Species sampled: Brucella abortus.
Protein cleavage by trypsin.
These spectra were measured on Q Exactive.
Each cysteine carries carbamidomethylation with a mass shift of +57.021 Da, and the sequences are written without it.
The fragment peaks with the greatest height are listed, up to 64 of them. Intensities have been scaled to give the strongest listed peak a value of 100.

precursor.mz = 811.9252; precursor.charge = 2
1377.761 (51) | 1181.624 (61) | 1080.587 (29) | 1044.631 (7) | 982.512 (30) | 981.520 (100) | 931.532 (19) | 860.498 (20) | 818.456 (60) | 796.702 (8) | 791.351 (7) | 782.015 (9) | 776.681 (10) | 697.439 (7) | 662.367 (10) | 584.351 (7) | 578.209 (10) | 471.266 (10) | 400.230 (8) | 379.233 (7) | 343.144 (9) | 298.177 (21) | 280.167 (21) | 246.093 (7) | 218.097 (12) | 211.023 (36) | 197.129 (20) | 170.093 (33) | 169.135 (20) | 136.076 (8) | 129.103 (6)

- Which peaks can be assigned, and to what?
  662.367 y6
818.456 y8 +GV
981.520 y9 +Y
1080.587 y10 +V
1377.761 y13 +PVT
246.093 b2 +NM
343.144 b3 +P
218.097 a2
169.135 internal PV-CO
197.129 internal PV
280.167 internal PVT-H2O
298.177 internal PVT
136.076 imm(Y)

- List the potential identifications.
  NMPVTVYGVTLAMAR, probability 0.99

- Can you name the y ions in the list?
  y6, y8, y9, y10 and y13.

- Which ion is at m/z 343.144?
  The signal at m/z 343.144 is annotated b3: the first 3 residues (NMP), charge 1+.

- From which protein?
  Chitooligosaccharide deacetylase (BruAb1_0373, Q57F13), residues 92 to 106.